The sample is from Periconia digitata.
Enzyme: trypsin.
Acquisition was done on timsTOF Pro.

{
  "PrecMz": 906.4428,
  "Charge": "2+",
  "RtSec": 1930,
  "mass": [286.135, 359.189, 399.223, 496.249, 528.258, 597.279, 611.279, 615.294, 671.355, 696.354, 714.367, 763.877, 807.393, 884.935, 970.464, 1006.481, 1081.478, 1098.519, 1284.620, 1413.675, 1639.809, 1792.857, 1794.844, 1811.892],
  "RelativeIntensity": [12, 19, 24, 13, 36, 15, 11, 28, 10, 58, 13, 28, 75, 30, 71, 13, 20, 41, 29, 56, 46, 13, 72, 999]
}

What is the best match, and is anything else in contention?
#1 [+43.0058]-ELIESVQYPVDHPDK (confidence 90%)

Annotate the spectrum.
b2 286.135; y3 359.189; b3 399.223; y4 496.249; b4 528.258; b5-H2O 597.279; y5 611.279; b5 615.294; b6-H2O 696.354; b6 714.367; y13^2+ 763.877; y7 807.393; y8 970.464; y9-NH3 1081.478; y9 1098.519; y11 1284.620; y12 1413.675; y14 1639.809

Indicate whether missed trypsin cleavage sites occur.
There are none.

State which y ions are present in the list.
y3, y4, y5, y7, y8, y9, y11, y12, y13 and y14.

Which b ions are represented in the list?
b2, b3, b4, b5 and b6.

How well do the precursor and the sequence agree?
Taking 906.4441 as the calculated m/z, the error equals -1.5 ppm.